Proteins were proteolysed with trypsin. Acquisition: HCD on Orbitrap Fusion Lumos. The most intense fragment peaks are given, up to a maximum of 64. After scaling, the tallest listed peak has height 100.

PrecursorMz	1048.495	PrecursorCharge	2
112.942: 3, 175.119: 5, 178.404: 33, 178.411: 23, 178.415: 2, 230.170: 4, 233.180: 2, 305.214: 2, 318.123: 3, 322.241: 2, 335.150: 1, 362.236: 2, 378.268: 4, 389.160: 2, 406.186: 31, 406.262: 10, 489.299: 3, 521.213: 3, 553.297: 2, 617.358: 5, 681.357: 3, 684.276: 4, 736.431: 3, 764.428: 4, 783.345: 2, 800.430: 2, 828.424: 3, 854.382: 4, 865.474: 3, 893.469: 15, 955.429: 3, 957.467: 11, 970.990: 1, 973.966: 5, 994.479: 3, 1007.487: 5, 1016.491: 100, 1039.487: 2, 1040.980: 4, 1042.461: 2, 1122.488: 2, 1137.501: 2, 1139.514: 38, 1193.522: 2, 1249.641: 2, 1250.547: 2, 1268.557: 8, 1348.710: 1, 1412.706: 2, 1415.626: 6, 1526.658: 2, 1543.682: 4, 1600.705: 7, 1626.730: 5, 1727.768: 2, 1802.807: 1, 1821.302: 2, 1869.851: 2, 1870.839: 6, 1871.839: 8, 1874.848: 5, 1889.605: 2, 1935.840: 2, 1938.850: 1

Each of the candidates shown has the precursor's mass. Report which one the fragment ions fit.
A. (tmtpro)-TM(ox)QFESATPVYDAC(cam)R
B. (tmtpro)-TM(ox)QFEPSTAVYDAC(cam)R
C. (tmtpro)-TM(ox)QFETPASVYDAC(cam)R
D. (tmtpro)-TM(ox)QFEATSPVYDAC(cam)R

(tmtpro)-TM(ox)QFEPSTAVYDAC(cam)R, choice B. b and y ions matched to peaks: 16 for A, 19 for B, 16 for C and 16 for D.

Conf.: 0.99
Peak labels: y1+ 175.12, whole tag 305.21, y2-NH3+ 318.12, y2+ 335.15, a1+ 378.27, y3-NH3+ 389.16, y3+ 406.19, b1+ 406.26, b2-CH4SO+ 489.30, y4+ 521.21, b2+ 553.30, b3-CH4SO+ 617.36, b3+ 681.36, y5+ 684.28, b4-CH4SO+ 764.43, y6+ 783.35, a4+ 800.43, b4+ 828.42, y7+ 854.38, b5-CH4SO+ 893.47, y8+ 955.43, b5+ 957.47, p-CH4SO++ 1016.49, p-H2O++ 1039.49, y9+ 1042.46, y10-NH3+ 1122.49, y10+ 1139.51, b9-CH4SO+ 1249.64, y11-H2O+ 1250.55, y11+ 1268.56, b10-CH4SO+ 1348.71, b10+ 1412.71, y12+ 1415.63, y13-NH3+ 1526.66, y13+ 1543.68, y14-CH4SO+ 1626.73